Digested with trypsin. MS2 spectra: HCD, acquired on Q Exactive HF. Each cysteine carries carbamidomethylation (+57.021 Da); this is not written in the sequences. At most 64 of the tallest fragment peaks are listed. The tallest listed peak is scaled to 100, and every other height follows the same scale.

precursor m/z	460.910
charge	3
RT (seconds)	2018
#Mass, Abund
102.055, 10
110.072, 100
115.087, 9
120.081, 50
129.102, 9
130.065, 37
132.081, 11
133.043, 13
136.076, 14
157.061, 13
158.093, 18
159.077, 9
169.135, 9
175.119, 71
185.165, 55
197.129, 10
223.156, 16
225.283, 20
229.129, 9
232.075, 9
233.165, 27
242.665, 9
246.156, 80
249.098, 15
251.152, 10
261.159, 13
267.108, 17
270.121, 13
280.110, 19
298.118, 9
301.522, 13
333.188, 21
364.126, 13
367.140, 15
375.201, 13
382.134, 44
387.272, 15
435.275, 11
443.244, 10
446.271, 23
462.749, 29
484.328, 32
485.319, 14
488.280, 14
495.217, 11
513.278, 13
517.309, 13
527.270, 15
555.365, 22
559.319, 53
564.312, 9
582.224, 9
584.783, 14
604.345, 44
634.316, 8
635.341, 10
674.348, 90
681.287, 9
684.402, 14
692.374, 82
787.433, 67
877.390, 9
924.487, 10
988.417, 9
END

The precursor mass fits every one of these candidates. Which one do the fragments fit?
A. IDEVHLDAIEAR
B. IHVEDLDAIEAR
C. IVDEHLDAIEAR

C - IVDEHLDAIEAR. b and y ion matches: 10 for A, 9 for B and 12 for C.

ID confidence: firm, 99%
Assigned peaks:
mz,ion
102.055,E immonium
110.072,H immonium
158.093,y1-NH3
175.119,y1
185.165,a2
223.156,int HL-CO
229.129,y2-NH3
246.156,y2
249.098,int EH-H2O
251.152,int HL
267.108,int EH
364.126,int DEH-H2O
375.201,y3
382.134,int DEH
462.749,y8 2+
488.280,y4
495.217,int DEHL
527.270,y9 2+
559.319,y5
584.783,y10 2+
634.316,y11 2+
674.348,y6
787.433,y7
924.487,y8